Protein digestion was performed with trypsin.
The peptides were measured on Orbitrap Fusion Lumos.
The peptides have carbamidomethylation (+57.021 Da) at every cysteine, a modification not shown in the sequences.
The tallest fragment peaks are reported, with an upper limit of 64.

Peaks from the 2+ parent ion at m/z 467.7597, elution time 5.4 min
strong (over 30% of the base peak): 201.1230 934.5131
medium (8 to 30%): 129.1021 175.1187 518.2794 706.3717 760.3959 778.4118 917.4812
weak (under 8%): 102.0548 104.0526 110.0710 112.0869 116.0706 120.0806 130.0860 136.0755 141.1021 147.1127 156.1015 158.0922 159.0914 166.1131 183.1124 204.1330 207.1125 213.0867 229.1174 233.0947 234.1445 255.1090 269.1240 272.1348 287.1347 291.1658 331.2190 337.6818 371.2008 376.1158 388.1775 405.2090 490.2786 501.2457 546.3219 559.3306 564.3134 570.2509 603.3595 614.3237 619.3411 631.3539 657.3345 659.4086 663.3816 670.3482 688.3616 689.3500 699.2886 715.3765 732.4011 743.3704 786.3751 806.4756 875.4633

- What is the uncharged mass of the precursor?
  933.505 Da, the result of (m/z minus 1.00728) times 2.

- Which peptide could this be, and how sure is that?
  RDVFLER
Probability correct: 0.99

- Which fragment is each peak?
  175.1187 y1, 564.3134 y4, 663.3816 y5, 778.4118 y6, 272.1348 b2, 371.2008 b3, 631.3539 b5, 760.3959 b6, 158.0922 y1-NH3, 287.1347 y2-NH3, 255.1090 b2-NH3, 501.2457 b4-NH3, 614.3237 b5-NH3, 743.3704 b6-NH3, 603.3595 a5, 732.4011 a6, 934.5131 precursor, 102.0548 imm(E), 112.0869 imm(R-NH3), 120.0806 imm(F)